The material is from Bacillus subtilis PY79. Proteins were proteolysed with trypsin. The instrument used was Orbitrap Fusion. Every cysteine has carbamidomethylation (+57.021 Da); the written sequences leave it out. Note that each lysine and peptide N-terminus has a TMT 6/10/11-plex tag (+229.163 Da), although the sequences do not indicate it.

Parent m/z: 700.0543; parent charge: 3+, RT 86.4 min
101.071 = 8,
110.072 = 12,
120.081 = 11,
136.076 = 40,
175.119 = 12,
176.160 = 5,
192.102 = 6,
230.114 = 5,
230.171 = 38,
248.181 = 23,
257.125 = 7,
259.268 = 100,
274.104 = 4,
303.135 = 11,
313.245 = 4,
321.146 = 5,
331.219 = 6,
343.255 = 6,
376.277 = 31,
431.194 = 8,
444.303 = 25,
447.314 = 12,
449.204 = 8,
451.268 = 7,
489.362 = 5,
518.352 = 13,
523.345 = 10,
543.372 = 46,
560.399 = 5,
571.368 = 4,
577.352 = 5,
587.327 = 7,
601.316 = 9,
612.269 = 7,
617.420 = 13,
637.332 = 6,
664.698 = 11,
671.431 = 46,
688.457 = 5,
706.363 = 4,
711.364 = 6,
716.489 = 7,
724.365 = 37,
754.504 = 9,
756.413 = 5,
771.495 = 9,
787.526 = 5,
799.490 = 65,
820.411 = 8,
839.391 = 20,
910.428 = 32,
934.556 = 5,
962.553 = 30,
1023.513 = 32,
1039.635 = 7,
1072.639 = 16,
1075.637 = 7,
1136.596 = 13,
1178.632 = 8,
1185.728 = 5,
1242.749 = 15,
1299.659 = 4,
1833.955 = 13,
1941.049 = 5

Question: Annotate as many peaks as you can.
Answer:
immonium Q 101.071
immonium Y 136.076
y1 175.119
tag ion 230.171
int. QQ 257.125
int. ADS 274.104
b1 331.219
b2 444.303
y3 451.268
b3 543.372
y5 637.332
b4 671.431
y6 724.365
a5 771.495
b5 799.490
y7 839.391
y8 910.428
a6 934.556
b6 962.553
y9 1023.513
b7 1075.637
y10 1136.596
y11 1299.659

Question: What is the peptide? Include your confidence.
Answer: TLVQQYLLADSGELYR
Estimated probability: 0.99
Runners-up: -

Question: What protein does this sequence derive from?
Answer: Putative RNase YutE (yutE, O32126), residues 98 to 113.

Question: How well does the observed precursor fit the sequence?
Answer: Calculated m/z: 700.0509; error: +4.8 ppm.

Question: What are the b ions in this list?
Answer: b1, b2, b3, b4, b5, b6 and b7.

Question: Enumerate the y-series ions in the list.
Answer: y1, y3, y5, y6, y7, y8, y9, y10 and y11.